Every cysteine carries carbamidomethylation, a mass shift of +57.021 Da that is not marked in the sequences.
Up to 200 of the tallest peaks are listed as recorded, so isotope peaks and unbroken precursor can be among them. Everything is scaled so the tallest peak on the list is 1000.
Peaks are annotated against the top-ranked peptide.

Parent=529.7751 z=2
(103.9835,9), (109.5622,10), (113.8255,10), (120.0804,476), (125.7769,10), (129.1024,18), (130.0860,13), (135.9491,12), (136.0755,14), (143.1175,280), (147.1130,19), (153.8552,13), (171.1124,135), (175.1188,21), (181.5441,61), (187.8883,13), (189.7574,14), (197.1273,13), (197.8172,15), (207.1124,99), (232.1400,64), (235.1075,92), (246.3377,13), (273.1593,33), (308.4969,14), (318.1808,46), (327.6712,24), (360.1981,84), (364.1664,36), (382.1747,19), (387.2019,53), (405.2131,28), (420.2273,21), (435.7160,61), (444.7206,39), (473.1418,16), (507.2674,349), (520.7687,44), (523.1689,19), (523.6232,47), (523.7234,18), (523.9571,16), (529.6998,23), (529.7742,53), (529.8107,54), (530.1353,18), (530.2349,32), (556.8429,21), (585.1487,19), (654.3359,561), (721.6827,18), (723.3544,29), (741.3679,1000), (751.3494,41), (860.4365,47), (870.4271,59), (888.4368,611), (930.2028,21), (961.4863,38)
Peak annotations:
175.1188,y1
232.1400,y2
360.1981,y3
507.2674,y4
654.3359,y5
327.6712,y5^2
741.3679,y6
888.4368,y7
444.7206,y7^2
171.1124,b2
318.1808,b3
405.2131,b4
723.3544,y6-H2O
870.4271,y7-H2O
435.7160,y7-H2O^2
387.2019,b4-H2O
143.1175,a2
520.7687,parent-H2O^2
529.7742,parent^2
207.1124,int(FS-CO)
235.1075,int(FS)
364.1664,int(FSF-H2O)
382.1747,int(FSF)
120.0804,F immonium
Best hit: GLFSFFQGR
ID confidence: 0.99
Modifications: none; Chemical formula: C51H71N13O12; Monoisotopic mass: 1057.5345 Da; Mass error: +1.1 ppm; Matched intensity: 85%; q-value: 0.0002; Precursor neutral mass: 1057.536 Da

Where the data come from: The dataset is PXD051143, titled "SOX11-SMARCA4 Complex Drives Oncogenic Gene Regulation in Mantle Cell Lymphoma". Species of origin: Homo sapiens. Recorded for this sample: strain: JVM2; material: nuclear protein extract; genotype: BioID2-SOX11 fusion; treatment: doxycycline 0.1 ug/mL and biotin 50 uM; time: 24 h; extract: streptavidin pull-down of biotinylated proteins. The digest was prepared with trypsin. Run on Orbitrap Fusion Lumos, fragmented with HCD.